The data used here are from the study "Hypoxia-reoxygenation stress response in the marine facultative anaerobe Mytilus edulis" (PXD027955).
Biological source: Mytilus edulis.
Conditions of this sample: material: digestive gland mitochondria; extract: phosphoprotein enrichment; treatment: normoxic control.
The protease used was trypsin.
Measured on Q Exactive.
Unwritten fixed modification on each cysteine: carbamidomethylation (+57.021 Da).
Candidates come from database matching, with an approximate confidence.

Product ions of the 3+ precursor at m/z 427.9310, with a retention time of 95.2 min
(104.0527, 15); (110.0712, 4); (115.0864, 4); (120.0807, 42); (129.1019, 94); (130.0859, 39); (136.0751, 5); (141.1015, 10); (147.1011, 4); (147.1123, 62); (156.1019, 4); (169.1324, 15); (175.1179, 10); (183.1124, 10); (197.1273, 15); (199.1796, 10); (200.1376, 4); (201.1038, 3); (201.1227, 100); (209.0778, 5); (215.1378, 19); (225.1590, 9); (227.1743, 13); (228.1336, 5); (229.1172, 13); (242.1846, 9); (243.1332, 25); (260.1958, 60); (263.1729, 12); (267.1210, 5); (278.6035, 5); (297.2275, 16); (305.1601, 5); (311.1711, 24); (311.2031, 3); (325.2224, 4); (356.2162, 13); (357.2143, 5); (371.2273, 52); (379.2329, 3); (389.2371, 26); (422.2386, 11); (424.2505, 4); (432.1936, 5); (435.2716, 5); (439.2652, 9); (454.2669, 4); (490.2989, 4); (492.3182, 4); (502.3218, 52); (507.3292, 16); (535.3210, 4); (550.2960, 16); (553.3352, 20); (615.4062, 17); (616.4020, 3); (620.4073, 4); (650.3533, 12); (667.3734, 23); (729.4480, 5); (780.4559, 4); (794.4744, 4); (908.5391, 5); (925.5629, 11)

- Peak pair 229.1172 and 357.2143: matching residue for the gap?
  That is a gap of 128.0971, so it matches lysine (K) (residue mass 128.0950).

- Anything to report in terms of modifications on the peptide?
  No.

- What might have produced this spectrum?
  #1 DLKPVNLLEIK, probability 99%

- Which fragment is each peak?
  147.1123 y1; 260.1958 y2; 389.2371 y3; 502.3218 y4; 615.4062 y5; 729.4480 y6; 925.5629 y8; 229.1172 b2; 357.2143 b3; 454.2669 b4; 553.3352 b5; 667.3734 b6; 780.4559 b7; 129.1019 y1-H2O; 130.0859 y1-NH3; 242.1846 y2-H2O; 371.2273 y3-H2O; 908.5391 y8-NH3; 535.3210 b5-H2O; 650.3533 b6-NH3; 201.1227 a2; 169.1324 internal-PV-CO; 197.1273 internal-PV; 199.1796 internal-LL-CO; 200.1376 internal-NL-CO; 215.1378 internal-LE-CO; 227.1743 internal-LL; 228.1336 internal-NL; 243.1332 internal-LE; 311.1711 internal-PVN; 325.2224 internal-KPV; 356.2162 internal-LLE; 424.2505 internal-PVNL; 439.2652 internal-KPVN

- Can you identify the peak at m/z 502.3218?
  m/z 502.3218: y4, the last 4 residues (LEIK), charge 1+.

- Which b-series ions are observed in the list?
  b2, b3, b4, b5, b6 and b7.